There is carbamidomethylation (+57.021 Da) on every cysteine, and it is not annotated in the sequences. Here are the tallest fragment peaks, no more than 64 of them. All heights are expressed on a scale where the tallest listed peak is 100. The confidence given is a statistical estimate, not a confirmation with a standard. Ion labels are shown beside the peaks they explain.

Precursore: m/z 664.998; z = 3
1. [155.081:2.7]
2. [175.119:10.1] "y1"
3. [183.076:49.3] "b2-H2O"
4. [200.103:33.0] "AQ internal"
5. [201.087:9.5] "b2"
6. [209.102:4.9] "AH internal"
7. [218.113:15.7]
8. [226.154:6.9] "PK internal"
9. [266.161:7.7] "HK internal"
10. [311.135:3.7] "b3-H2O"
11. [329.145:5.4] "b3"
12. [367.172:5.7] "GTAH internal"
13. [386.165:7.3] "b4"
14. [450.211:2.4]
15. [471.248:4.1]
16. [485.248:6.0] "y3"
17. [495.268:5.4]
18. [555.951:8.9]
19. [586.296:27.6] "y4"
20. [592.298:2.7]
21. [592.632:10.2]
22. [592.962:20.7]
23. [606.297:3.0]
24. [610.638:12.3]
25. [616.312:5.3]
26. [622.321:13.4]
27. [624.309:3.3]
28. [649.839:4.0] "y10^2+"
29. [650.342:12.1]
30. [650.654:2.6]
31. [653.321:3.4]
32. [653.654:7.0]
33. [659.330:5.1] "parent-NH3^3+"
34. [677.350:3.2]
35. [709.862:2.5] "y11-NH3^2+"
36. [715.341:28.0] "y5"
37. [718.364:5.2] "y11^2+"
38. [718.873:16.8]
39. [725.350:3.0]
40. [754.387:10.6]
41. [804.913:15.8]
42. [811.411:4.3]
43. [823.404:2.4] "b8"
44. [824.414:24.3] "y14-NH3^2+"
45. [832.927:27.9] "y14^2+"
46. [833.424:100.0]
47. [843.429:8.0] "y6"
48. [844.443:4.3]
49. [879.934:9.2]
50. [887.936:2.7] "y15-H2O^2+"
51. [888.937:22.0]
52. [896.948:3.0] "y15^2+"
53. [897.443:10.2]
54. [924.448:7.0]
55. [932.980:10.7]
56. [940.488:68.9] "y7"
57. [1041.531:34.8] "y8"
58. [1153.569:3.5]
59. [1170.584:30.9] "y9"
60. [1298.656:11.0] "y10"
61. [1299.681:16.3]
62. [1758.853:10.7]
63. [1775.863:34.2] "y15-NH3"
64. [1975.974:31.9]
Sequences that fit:
1. (+42.01)-SAQGTAHKETPKETFYR | firm
Modified residues: acetylation on the N-terminus; Formula: C87H133N25O29; Explained intensity: 53%; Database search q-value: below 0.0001; Protein match: C-CAP/cofactor C-like domain-containing protein (SMACR_03695, A0A8S9A1S2); Location: 2-18; Precursor neutral mass: 1991.972 Da

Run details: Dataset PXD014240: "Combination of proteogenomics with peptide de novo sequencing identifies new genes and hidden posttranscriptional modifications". The analysed material came from Sordaria macrospora. The sample: strain: R19027 (wild type); genotype: wild type; genome: PRJNA391581; material: mycelium; time: 7 days; medium: BMM liquid medium; method: trypsin digestion, pH 8. The proteins were cleaved with trypsin.